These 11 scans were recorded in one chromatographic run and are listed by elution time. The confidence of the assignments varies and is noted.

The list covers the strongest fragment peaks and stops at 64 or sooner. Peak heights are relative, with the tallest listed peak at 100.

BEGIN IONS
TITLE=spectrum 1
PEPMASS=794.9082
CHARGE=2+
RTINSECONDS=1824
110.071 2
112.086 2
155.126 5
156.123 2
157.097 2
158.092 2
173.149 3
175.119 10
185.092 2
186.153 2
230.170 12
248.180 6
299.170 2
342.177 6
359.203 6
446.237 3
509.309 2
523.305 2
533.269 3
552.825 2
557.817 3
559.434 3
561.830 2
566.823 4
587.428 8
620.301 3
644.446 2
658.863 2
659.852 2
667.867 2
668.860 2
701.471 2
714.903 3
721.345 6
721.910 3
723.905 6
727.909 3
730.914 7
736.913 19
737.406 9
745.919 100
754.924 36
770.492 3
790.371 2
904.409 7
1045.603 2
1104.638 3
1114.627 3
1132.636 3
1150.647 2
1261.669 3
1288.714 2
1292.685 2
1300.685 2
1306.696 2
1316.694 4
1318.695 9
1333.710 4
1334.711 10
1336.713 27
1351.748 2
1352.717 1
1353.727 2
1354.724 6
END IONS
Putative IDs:
  [+229.1629]-K[+229.1629]GGS[+79.9663]TSSSPSR, probability 0.98
Matched intensity: 48%
Taxon: Homo sapiens
Neutral mass: 1587.802 Da
Fragment assignments: y1 (175.119) | y3 (359.203) | y4 (446.237) | y5 (533.269) | y6 (620.301) | y7 (721.345) | b1 (587.428) | b2 (644.446) | b3 (701.471) | y1-NH3 (158.092) | y3-NH3 (342.177) | y8-H3PO4 (790.371) | y10-H3PO4 (904.409) | b4-H3PO4 (770.492) | b7-H3PO4 (1045.603) | b7-H3PO4++ (523.305) | b8-H3PO4 (1132.636) | b8-H3PO4++ (566.823) | b10-H3PO4++ (658.863) | a1 (559.434) | precursor-H3PO4++ (745.919) | int(SP-CO) (157.097) | int(SP) (185.092) | immonium R-NH3 (112.086) | intact tag (230.170)

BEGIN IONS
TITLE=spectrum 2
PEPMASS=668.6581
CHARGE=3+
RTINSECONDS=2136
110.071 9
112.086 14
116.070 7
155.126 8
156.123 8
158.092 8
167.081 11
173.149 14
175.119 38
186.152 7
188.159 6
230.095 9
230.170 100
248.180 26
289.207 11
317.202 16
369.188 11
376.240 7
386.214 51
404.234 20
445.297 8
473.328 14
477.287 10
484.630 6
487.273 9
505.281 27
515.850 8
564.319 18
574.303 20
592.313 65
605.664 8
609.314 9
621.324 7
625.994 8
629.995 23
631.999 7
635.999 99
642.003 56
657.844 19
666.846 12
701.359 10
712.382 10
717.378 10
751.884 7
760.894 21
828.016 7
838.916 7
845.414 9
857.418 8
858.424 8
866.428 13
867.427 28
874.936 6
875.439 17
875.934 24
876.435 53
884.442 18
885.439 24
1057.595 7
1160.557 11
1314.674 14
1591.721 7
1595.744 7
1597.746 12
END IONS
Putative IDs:
  [+229.1629]-SSTSPC[+57.0215]GTSK[+229.1629]S[+79.9663]PNR, probability 0.70
  [+229.1629]-SSTSPC[+57.0215]GTS[+79.9663]K[+229.1629]SPNR, probability 0.15
  [+229.1629]-SSTSPC[+57.0215]GT[+79.9663]SK[+229.1629]SPNR, probability 0.15
The fragments leave the site open.
Taxon: Homo sapiens
Neutral mass: 2002.952 Da
Fragment assignments for the leading candidate: y1 (175.119) | y3 (386.214) | b1 (317.202) | b2 (404.234) | b3 (505.281) | b4 (592.313) | y1-NH3 (158.092) | y3-NH3 (369.188) | y8-H3PO4 (1057.595) | y9-H3PO4++ (609.314) | y10-H3PO4 (1314.674) | y10-H3PO4++ (657.844) | y11-H3PO4++ (701.359) | y12-H3PO4++ (751.884) | b3-H2O (487.273) | b4-H2O (574.303) | b10-H2O++ (717.378) | b11-H3PO4++ (760.894) | a1 (289.207) | a2 (376.240) | a3 (477.287) | a4 (564.319) | precursor-H3PO4+++ (635.999) | int(SK[+229.1629]) (445.297) | immonium R-NH3 (112.086) | intact tag (230.170)

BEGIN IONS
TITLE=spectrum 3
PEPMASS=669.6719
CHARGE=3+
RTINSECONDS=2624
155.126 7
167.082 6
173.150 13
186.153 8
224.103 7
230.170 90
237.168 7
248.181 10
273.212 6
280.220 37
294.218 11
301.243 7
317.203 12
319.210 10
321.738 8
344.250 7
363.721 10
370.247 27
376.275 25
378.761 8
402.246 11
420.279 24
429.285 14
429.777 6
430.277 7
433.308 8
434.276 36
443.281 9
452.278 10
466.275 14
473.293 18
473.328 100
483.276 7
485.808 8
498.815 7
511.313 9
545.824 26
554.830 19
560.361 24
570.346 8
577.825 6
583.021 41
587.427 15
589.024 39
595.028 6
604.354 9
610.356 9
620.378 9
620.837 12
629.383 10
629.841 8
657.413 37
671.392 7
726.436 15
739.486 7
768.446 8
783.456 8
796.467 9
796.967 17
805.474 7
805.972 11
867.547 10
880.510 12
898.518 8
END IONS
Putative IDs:
  [+229.1629]-K[+229.1629]M[+15.9949]S[+79.9663]QPGS[+79.9663]PSPK[+229.1629], probability 0.95
Matched intensity: 38%
Taxon: Homo sapiens
Neutral mass: 2005.994 Da
Fragment assignments: y1 (376.275) | y2 (473.328) | y2++ (237.168) | y3 (560.361) | y4 (657.413) | b1 (587.427) | b1++ (294.218) | y5-H3PO4 (726.436) | y5-H3PO4++ (363.721) | y6-H3PO4 (783.456) | y7-H3PO4 (880.510) | b3-H3PO4++ (402.246) | b4-H3PO4++ (466.275) | intact tag (230.170)

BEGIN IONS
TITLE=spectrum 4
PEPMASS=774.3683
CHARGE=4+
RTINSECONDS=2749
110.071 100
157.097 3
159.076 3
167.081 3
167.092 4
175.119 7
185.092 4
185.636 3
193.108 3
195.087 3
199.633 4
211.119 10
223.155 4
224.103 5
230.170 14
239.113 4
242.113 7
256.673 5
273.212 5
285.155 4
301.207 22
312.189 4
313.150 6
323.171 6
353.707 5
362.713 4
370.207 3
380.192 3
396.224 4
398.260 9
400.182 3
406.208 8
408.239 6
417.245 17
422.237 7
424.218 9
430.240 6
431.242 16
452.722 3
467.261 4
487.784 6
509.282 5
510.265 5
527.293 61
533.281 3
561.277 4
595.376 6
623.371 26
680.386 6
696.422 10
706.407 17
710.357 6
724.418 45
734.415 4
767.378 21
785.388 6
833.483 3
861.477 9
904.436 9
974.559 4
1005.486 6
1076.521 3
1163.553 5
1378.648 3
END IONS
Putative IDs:
  [+229.1629]-APPQTHLPSGASSGTGSASATHGGGS[+79.9663]PPGTR, probability 0.99
Matched intensity: 83%
Taxon: Homo sapiens
Neutral mass: 3093.444 Da
Fragment assignments: y1 (175.119) | y4 (430.240) | y5 (527.293) | b1 (301.207) | b2 (398.260) | b4 (623.371) | b5 (724.418) | b6 (861.477) | b6++ (431.242) | b7 (974.559) | b7++ (487.784) | y5-H2O (509.282) | y5-NH3 (510.265) | y8-H3PO4 (710.357) | y9-H3PO4 (767.378) | y10-H3PO4 (904.436) | y10-H3PO4++ (452.722) | y11-H3PO4 (1005.486) | y12-H3PO4 (1076.521) | y13-H3PO4 (1163.553) | y16-H3PO4 (1378.648) | b5-H2O (706.407) | b6-H2O++ (422.237) | a1 (273.212) | a4 (595.376) | a5 (696.422) | a6 (833.483) | int(PS-CO) (157.097) | int(AS) (159.076) | int(PS-H2O) (167.081) | int(HG-CO) (167.092) | int(PS) (185.092) | int(HG) (195.087) | int(TH-CO) (211.119) | int(PSG-H2O) (224.103) | int(TH) (239.113) | int(PSG) (242.113) | int(PSGA) (313.150) | int(PPQ) (323.171) | int(PSGAS) (400.182) | int(PPQT) (424.218) | int(PPQTH) (561.277) | immonium H (110.071) | intact tag (230.170)

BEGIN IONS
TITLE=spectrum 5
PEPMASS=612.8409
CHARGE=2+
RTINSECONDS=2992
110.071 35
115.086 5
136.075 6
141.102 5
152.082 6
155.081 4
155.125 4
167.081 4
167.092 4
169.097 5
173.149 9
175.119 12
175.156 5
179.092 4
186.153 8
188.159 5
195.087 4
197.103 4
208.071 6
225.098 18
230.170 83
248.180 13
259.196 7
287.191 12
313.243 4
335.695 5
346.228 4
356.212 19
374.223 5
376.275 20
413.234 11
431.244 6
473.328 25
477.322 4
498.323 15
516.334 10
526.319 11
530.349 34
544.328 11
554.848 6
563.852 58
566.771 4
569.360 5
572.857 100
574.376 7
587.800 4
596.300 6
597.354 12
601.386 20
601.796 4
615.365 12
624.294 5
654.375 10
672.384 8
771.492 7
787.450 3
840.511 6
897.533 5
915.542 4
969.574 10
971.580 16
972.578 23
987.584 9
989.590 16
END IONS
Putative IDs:
  [+229.1629]-GS[+79.9663]GLAGPK[+229.1629], probability 0.99
Matched intensity: 43%
Taxon: Homo sapiens
Neutral mass: 1223.667 Da
Fragment assignments: y1 (376.275) | y2 (473.328) | y3 (530.349) | y4 (601.386) | y6 (771.492) | b1 (287.191) | b4 (624.294) | y7-H3PO4 (840.511) | b2-H3PO4 (356.212) | b3-H3PO4 (413.234) | b4-H3PO4 (526.319) | b5-H3PO4 (597.354) | b6-H3PO4 (654.375) | a1 (259.196) | a4 (596.300) | precursor-H3PO4++ (563.852) | intact tag (230.170)

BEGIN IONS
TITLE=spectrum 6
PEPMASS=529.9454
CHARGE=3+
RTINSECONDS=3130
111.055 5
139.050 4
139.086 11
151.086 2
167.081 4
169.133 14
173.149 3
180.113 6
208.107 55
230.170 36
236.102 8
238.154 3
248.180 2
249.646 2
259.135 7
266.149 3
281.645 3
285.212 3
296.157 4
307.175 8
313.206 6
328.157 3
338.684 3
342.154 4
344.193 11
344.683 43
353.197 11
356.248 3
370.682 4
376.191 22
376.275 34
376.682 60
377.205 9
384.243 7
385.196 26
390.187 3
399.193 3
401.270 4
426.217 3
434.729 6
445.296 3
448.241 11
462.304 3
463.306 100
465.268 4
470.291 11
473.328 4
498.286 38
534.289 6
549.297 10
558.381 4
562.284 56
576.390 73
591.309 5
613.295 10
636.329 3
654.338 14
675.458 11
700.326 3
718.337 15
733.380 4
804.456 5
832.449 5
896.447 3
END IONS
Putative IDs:
  [+229.1629]-M[+15.9949]ANSS[+79.9663]PVLSK[+229.1629], probability 0.80
  [+229.1629]-M[+15.9949]ANS[+79.9663]SPVLSK[+229.1629], probability 0.20
The fragments leave the site open.
Taxon: Homo sapiens
Neutral mass: 1586.814 Da
Fragment assignments for the leading candidate: y1 (376.275) | y2 (463.306) | y3 (576.390) | y4 (675.458) | b1 (377.205) | b2 (448.241) | b3 (562.284) | y2-H2O (445.296) | y3-H2O (558.381) | b2-CH4SO (384.243) | b3-CH4SO (498.286) | b5-H3PO4 (718.337) | a3 (534.289) | intact tag (230.170)

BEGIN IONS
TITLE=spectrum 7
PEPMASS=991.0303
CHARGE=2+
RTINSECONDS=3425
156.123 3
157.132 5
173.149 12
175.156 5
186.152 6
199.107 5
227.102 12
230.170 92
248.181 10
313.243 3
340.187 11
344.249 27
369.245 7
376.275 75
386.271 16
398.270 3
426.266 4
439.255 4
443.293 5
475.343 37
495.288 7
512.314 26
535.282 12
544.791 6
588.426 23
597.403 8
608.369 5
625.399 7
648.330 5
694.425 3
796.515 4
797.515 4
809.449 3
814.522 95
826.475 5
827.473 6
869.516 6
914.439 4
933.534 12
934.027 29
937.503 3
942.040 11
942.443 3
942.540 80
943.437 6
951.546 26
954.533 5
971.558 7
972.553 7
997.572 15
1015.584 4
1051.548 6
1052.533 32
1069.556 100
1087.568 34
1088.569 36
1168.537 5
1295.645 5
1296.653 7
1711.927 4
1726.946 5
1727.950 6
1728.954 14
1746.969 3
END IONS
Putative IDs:
  [+229.1629]-RGS[+79.9663]LSNAGDPEIVK[+229.1629], probability 0.80
  [+229.1629]-RGSLS[+79.9663]NAGDPEIVK[+229.1629], probability 0.15
The fragments leave the site open.
Taxon: Homo sapiens
Neutral mass: 1980.046 Da
Fragment assignments for the leading candidate: y1 (376.275) | y2 (475.343) | y3 (588.426) | y5 (814.522) | b1 (386.271) | b2 (443.293) | y5-H2O (796.515) | b2-NH3 (426.266) | b3-H3PO4 (512.314) | b4-H3PO4 (625.399) | b6-H3PO4 (826.475) | b8-H3PO4 (954.533) | b9-H3PO4 (1069.556) | b9-H3PO4++ (535.282) | b11-H3PO4 (1295.645) | b11-H3PO4++ (648.330) | precursor-H3PO4++ (942.040) | int(PE-CO) (199.107) | int(PE) (227.102) | int(PEI) (340.187) | int(PEIV) (439.255) | intact tag (230.170) | b6-H3PO4 13C (827.473) | b11-H3PO4 13C (1296.653)

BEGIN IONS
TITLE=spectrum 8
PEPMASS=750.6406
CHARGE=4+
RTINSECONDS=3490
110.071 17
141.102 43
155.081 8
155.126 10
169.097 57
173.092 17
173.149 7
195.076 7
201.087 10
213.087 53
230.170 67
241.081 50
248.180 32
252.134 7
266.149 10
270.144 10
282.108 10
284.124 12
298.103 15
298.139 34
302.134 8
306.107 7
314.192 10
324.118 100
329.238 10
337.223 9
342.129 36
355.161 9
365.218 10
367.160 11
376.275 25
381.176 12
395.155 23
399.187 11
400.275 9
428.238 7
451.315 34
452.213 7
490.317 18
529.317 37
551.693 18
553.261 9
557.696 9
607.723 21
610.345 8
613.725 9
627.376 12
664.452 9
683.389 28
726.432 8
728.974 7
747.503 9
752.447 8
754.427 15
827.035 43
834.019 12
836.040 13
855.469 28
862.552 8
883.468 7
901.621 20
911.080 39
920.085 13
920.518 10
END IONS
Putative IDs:
  [+42.0106]-SETAPAETAT[+79.9663]PAPVEK[+229.1629]S[+79.9663]PAK[+229.1629]K[+229.1629], probability 0.50
  [+42.0106]-S[+79.9663]ETAPAETATPAPVEK[+229.1629]S[+79.9663]PAK[+229.1629]K[+229.1629], probability 0.15
  [+42.0106]-SETAPAET[+79.9663]ATPAPVEK[+229.1629]S[+79.9663]PAK[+229.1629]K[+229.1629], probability 0.10
  [+42.0106]-SET[+79.9663]APAETATPAPVEK[+229.1629]S[+79.9663]PAK[+229.1629]K[+229.1629], probability 0.10
The fragments leave the site open.
Taxon: Homo sapiens
Neutral mass: 2998.533 Da
Fragment assignments for the leading candidate: y1 (376.275) | y4 (901.621) | y4++ (451.315) | y6-H3PO4++ (664.452) | y7-H3PO4++ (728.974) | y9-H3PO4++ (827.035) | y10-H3PO4++ (862.552) | y11-H3PO4++ (911.080) | b2-H2O (241.081) | b3-H2O (342.129) | int(TAP-H2O) (252.134) | int(PAP) (266.149) | int(TAP) (270.144) | int(ETA-H2O) (284.124) | int(PAE) (298.139) | int(ETA) (302.134) | int(PAPV) (365.218) | int(ETAP) (399.187) | intact tag (230.170)

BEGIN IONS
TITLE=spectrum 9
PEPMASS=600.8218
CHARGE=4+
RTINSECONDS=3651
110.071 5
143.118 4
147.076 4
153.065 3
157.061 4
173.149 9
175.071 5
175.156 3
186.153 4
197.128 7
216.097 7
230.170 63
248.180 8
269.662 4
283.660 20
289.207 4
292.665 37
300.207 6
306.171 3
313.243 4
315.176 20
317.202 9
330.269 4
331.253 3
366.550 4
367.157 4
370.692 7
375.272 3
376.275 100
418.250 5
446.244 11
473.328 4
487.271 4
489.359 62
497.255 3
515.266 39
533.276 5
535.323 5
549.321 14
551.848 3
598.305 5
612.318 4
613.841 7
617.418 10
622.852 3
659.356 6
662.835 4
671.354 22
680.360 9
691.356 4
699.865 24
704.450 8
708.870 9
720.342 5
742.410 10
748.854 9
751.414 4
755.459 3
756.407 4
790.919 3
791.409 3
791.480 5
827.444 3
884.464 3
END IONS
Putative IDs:
  [+229.1629]-SES[+79.9663]PQK[+229.1629]EDGLSSQLK[+229.1629], probability 0.99
Matched intensity: 65%
Taxon: Homo sapiens
Neutral mass: 2399.258 Da
Fragment assignments: y1 (376.275) | y2 (489.359) | y3 (617.418) | y4 (704.450) | y5 (791.480) | b1 (317.202) | b2 (446.244) | b6++ (598.305) | b7++ (662.835) | b8++ (720.342) | b9++ (748.854) | b3-H3PO4 (515.266) | b4-H3PO4 (612.318) | b6-H3PO4++ (549.321) | b7-H3PO4++ (613.841) | b8-H3PO4++ (671.354) | b9-H3PO4++ (699.865) | b10-H3PO4++ (756.407) | a1 (289.207) | a2 (418.250) | int(SS-CO) (147.076) | int(SS-H2O) (157.061) | int(SS) (175.071) | int(SQ) (216.097) | int(K[+229.1629]EDG) (659.356) | int(PQK[+229.1629]ED) (827.444) | int(PQK[+229.1629]EDG) (884.464) | intact tag (230.170)

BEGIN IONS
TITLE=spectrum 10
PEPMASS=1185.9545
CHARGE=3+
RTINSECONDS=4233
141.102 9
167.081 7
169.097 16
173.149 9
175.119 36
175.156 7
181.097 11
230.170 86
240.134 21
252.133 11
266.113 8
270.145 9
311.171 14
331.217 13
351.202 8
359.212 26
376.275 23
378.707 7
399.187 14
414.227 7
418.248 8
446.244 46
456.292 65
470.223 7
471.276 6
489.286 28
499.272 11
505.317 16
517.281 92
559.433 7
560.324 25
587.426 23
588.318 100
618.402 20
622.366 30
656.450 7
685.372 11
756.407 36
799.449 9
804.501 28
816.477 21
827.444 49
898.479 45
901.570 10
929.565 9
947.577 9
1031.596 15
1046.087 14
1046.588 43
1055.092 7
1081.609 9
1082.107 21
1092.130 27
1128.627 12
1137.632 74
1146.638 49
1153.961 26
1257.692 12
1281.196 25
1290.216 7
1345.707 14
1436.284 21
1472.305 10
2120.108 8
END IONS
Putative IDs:
  [+229.1629]-ESAAPAAAPTAEAPPPSVVTRPEPQALPS[+79.9663]PAIR, probability 0.90
Matched intensity: 61%
Taxon: Homo sapiens
Neutral mass: 3554.842 Da
Fragment assignments: y1 (175.119) | y4 (456.292) | b1 (359.212) | b2 (446.244) | b3 (517.281) | b4 (588.318) | b5 (685.372) | b6 (756.407) | b7 (827.444) | b8 (898.479) | y6-H3PO4 (622.366) | y10-H3PO4 (1031.596) | y12-H3PO4 (1257.692) | y20-H3PO4++ (1046.087) | y21-H3PO4++ (1081.609) | b3-H2O (499.272) | a1 (331.217) | a2 (418.248) | a3 (489.286) | a4 (560.324) | a7 (799.449) | int(AP-CO) (141.102) | int(AP) (169.097) | int(AAP) (240.134) | int(APT-H2O) (252.133) | int(APT) (270.145) | int(AAPA) (311.171) | int(PTAE) (399.187) | int(PTAEA) (470.223) | intact tag (230.170) | y21-H3PO4++ 13C (1082.107)

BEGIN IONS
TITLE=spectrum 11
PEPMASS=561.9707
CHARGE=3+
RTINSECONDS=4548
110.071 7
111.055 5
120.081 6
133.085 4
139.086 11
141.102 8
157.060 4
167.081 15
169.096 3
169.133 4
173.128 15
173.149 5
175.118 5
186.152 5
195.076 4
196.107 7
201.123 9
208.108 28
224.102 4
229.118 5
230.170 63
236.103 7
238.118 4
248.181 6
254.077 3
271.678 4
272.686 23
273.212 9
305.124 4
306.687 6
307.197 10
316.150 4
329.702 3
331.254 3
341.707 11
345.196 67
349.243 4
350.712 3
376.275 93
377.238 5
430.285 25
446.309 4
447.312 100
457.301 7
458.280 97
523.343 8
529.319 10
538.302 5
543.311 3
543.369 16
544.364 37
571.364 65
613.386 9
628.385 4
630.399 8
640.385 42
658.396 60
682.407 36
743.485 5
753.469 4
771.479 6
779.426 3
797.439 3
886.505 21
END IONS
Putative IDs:
  [+229.1629]-DLISLDSS[+79.9663]PAK[+229.1629], probability 0.95
Matched intensity: 75%
Taxon: Homo sapiens
Neutral mass: 1682.890 Da
Fragment assignments: y1 (376.275) | y2 (447.312) | y3 (544.364) | y3++ (272.686) | b1 (345.196) | b2 (458.280) | b3 (571.364) | b4 (658.396) | b5 (771.479) | b6 (886.505) | y4-H3PO4 (613.386) | y4-H3PO4++ (307.197) | y5-H3PO4++ (350.712) | b4-H2O (640.385) | b5-H2O (753.469) | a2 (430.285) | a3 (543.369) | a4 (630.399) | a5 (743.485) | int(PA-CO) (141.102) | int(PA) (169.096) | int(IS-CO) (173.128) | int(IS) (201.123) | int(LD) (229.118) | int(SLD) (316.150) | intact tag (230.170)

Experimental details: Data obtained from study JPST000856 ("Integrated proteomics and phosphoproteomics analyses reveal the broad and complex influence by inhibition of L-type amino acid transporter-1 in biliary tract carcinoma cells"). organism=Homo sapiens. Experimental condition: strain: HuCCT1; material: biliary tract cancer cells; extract: IMAC phosphopeptide enrichment. Proteins were proteolysed with trypsin. The instrument in this experiment was Q Exactive.